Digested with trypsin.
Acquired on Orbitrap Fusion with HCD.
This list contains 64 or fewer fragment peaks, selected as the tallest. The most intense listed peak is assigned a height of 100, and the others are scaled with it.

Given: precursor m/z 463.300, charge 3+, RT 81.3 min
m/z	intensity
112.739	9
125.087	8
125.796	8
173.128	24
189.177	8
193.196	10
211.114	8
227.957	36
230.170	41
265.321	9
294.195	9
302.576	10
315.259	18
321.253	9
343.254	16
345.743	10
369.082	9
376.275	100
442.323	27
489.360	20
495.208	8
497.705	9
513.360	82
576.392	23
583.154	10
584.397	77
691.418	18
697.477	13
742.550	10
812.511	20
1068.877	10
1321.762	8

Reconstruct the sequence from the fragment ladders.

The precursor appears at m/z 463.300 with charge 3+; its neutral mass is 1386.878 Da.

Start at 19.018 (water plus a proton) and follow the y series from the C-terminus:
y1 376.275: +357.257 = K(+229.16)
y2 489.360: +113.085 = L/I
y3 576.392: +87.032 = S
y4 691.418: +115.026 = D
MH+ minus the last y ion: 696.47 = an unresolved gap

b-ion ladder, read starting at the N-terminus, from a single proton (1.007):
b1 343.254: +342.247 = L/I with the terminal +229.16
b2 442.323: +99.069 = V
b3 513.360: +71.037 = A
b4 584.397: +71.037 = A
b5 697.477: +113.080 = L/I
b6 812.511: +115.034 = D
Between the last b ion and the whole peptide (MH+ - H2O): 557.36 = an unresolved gap

Sequence matched: (+229.16)-IVAALDSIK(+229.16) (theoretical mass 1386.885 Da). These steps cannot tell L from I.

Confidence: 0.99
Peaks accounted for:
230.17: intact tag
315.26: a1
343.25: b1
376.28: y1
442.32: b2
489.36: y2
513.36: b3
576.39: y3
584.40: b4
691.42: y4
697.48: b5
812.51: b6